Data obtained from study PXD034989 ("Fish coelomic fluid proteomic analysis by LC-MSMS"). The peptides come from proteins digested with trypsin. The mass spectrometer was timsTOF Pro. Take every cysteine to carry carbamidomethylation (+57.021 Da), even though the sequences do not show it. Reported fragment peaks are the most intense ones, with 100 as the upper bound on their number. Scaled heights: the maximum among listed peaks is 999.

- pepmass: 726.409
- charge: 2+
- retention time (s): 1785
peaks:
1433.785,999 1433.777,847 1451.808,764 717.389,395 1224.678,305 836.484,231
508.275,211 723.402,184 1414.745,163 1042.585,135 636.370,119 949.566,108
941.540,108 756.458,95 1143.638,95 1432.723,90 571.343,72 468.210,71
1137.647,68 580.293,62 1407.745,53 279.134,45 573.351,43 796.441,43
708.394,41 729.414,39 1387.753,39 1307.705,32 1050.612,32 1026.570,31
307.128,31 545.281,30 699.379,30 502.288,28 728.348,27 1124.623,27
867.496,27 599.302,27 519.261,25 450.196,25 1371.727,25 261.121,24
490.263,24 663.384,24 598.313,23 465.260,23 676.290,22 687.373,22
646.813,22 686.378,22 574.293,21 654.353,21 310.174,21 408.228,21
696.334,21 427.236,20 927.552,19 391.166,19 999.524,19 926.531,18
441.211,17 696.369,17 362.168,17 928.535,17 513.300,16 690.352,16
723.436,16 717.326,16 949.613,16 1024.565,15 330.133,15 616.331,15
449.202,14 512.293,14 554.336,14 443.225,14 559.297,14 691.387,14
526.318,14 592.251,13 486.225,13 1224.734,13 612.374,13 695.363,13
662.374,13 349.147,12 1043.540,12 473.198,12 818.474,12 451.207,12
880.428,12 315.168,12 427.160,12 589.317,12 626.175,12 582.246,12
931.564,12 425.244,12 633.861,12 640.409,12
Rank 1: QVSSTLLSKPTYK
Certainty: firm
Elemental formula: C65H110N16O21; Bond coverage: 10 of 12; Residues the ladder does not order: P10-T11, Y12-K13
Peak annotations: y2 (310.17) | b3 (315.17) | PTY internal (362.17) | y4-H2O (490.26) | y4 (508.28) | b10-H2O^2+ (512.29) | b6-H2O (598.31) | b6-NH3 (599.30) | b6 (616.33) | y5 (636.37) | y12^2+ (662.37) | y6 (723.40) | b7 (729.41) | y7-H2O (818.47) | y7 (836.48) | b9-H2O (926.53) | y8-H2O (931.56) | y8 (949.57) | b10-NH3 (1024.57) | y9 (1050.61) | b11-H2O (1124.62) | y10 (1137.65) | y11 (1224.68) | precursor (1451.81)